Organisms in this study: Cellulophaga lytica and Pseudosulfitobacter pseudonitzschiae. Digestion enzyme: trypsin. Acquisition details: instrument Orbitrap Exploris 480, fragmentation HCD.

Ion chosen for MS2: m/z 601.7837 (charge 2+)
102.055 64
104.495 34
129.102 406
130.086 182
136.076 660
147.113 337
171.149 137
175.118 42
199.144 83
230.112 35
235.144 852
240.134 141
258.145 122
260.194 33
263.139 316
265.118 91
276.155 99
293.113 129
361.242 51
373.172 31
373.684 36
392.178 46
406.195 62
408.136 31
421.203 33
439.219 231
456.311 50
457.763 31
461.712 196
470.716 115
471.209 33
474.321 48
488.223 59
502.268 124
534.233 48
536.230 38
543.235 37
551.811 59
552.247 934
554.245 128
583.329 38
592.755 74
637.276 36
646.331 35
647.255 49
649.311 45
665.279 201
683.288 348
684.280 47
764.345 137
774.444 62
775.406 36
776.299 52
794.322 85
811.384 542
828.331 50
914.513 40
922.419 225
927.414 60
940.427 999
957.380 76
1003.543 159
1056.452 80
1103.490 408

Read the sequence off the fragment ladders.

The neutral mass calculated from the precursor m/z 601.7837 and charge 2+ is 1201.553 Da.

The y ladder begins at 19.018 (water plus a proton) and is read from the C-terminus:
y1 147.113: +128.095 = K
y2 276.155: +129.042 = E
y3 439.219: +163.064 = Y
y4 554.245: +115.026 = D
y5 683.288: +129.043 = E
y6 811.384: +128.096 = K
y7 940.427: +129.043 = E
y8 1103.490: +163.063 = Y
Last y ion to whole peptide (MH+): 99.07 = V

b series from the N-terminal end, starting value H+ (1.007):
b2 263.139: +262.132 = a gap (could be V + Y, in either order)
b3 392.178: +129.039 = E
b? 764.345: +372.167 = a gap consistent with W + W
b? 927.414: +163.069 = Y
b? 1056.452: +129.038 = E
Delta (MH+ - H2O - last b): 128.10 = K

The matched peptide is VYEKEDYEK, calculated mass 1201.550 Da.

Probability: 99%
Annotation: 147.113: y(1); 276.155: y(2); 439.219: y(3); 554.245: y(4); 683.288: y(5); 811.384: y(6); 406.195: y(6) 2+; 940.427: y(7); 470.716: y(7) 2+; 1103.490: y(8); 552.247: y(8) 2+; 263.139: b(2); 392.178: b(3); 764.345: b(6); 927.414: b(7); 1056.452: b(8); 129.102: y(1)-H2O; 130.086: y(1)-NH3; 258.145: y(2)-H2O; 421.203: y(3)-H2O; 536.230: y(4)-H2O; 665.279: y(5)-H2O; 922.419: y(7)-H2O; 461.712: y(7)-H2O 2+; 502.268: b(4)-H2O; 235.144: a(2); 265.118: internal YE-CO; 293.113: internal YE; 373.172: internal KED; 102.055: immonium E; 136.076: immonium Y